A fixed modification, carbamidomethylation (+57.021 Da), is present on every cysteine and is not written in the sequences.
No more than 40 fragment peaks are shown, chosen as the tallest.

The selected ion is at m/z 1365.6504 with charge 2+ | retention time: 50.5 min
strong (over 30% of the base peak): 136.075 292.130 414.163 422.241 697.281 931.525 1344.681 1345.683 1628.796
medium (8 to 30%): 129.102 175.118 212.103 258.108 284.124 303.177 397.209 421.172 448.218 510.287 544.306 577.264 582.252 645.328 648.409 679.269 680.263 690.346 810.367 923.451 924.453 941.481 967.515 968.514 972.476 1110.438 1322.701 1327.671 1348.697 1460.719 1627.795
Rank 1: GVYQELPNSDPADPNSDPADLIFQK
Estimated confidence: probable
Modifications: none
Formula: C120H180N30O43
Theoretical neutral mass: 2729.2821 Da
Precursor error: +1.5 ppm
Protein: Schlafen family member 11 (SLFN11, Q7Z7L1)
Protein positions: 172-196
Residues the ladder does not order: G1-Q4, P7-D10, P11-D13, P14-D17, P18-D20, F23-K25
Assigned peaks:
- 129.102: a2
- 136.075: Y immonium
- 284.124: int. DPA
- 397.209: int. PADL
- 414.163: int. PNSD
- 421.172: int. YQE
- 422.241: y3
- 448.218: b4
- 577.264: b5
- 582.252: int. PNSDPA
- 648.409: y5
- 690.346: b6
- 931.525: y8
- 1344.681: y12
- 1345.683: y12 M+1
- 1627.795: y15
- 1628.796: y15 M+1

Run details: Origin (species): Homo sapiens. The proteins were cleaved with trypsin. MS/MS on Orbitrap Fusion Lumos, fragmentation by HCD.